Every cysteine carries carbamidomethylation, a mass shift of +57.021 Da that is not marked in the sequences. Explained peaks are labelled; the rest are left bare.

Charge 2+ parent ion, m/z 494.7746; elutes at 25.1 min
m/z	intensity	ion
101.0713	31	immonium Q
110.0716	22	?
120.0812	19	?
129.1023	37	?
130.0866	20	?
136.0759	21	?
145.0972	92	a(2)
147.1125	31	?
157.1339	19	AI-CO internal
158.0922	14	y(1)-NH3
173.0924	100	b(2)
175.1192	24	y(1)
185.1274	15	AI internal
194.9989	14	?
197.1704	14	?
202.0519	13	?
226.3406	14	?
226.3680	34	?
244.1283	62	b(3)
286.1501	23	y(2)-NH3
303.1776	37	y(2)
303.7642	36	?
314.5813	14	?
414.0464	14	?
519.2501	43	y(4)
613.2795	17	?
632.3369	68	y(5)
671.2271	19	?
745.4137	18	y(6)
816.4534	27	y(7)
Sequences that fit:
* TAAIISEQR: 0.99
Molecular formula: C41H73N13O15; Monoisotopic mass: 987.5349 Da; Precursor error: -0.3 ppm; Share of listed intensity explained: 63%; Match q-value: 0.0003; Species: Drosophila melanogaster; Order not fixed by the main ion series: T1-A2, S6-E7

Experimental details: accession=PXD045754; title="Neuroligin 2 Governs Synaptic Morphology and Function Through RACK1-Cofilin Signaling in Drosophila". The specimen is from Drosophila melanogaster. Conditions of this sample: extract: affinity pull-down. enzyme=trypsin. The peptide ions were fragmented by HCD; the mass spectrometer was Q Exactive.